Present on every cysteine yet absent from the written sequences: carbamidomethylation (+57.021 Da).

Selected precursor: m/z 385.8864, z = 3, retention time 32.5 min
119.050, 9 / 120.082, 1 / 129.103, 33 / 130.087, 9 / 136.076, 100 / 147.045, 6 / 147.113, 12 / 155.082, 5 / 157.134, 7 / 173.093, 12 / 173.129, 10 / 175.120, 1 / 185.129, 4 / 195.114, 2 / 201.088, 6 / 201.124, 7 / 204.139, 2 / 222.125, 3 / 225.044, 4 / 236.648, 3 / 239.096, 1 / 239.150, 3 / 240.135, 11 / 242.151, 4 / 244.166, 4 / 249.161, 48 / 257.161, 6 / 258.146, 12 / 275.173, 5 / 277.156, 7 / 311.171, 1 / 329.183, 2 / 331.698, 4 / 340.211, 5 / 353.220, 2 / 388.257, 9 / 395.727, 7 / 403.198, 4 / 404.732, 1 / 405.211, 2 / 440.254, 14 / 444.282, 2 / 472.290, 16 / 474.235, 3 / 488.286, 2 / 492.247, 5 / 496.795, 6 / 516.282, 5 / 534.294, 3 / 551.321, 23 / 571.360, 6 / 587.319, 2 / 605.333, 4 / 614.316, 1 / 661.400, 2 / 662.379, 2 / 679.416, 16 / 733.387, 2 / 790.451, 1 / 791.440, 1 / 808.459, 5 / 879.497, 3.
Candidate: YLAEKYLQK
Estimated probability: 99%
Modified residues: none | Elemental formula: C55H86N12O15 | Monoisotopic mass: 1154.6336 Da | Precursor error: +3.3 ppm | Explained intensity: 76% | Bond coverage: 8 of 8 | Precursor neutral mass: 1154.637 Da
Fragment annotation: 129.10: y1-H2O | 130.09: y1-NH3 | 136.08: imm Y | 147.11: y1 | 157.13: int(LA-CO) | 173.09: int(AE-CO) | 185.13: int(LA) | 201.09: int(AE) | 242.15: int(LQ) | 249.16: a2 | 257.16: y2-H2O | 258.15: y2-NH3 | 275.17: y2 | 277.16: b2 | 311.17: int(AEK-H2O) | 329.18: int(AEK) | 331.70: y5-NH3++ | 340.21: y5++ | 388.26: y3 | 395.73: y6-H2O++ | 404.73: y6++ | 440.25: y7++ | 488.29: y8-NH3++ | 492.25: int(AEKY) | 496.80: y8++ | 534.29: y4-NH3 | 551.32: y4 | 587.32: b5-H2O | 605.33: b5 | 679.42: y5 | 790.45: y6-H2O | 791.44: y6-NH3 | 808.46: y6 | 879.50: y7

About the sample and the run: The sample analysed here came from Homo sapiens. The proteins had been digested by trypsin. Precursor fragmentation: HCD.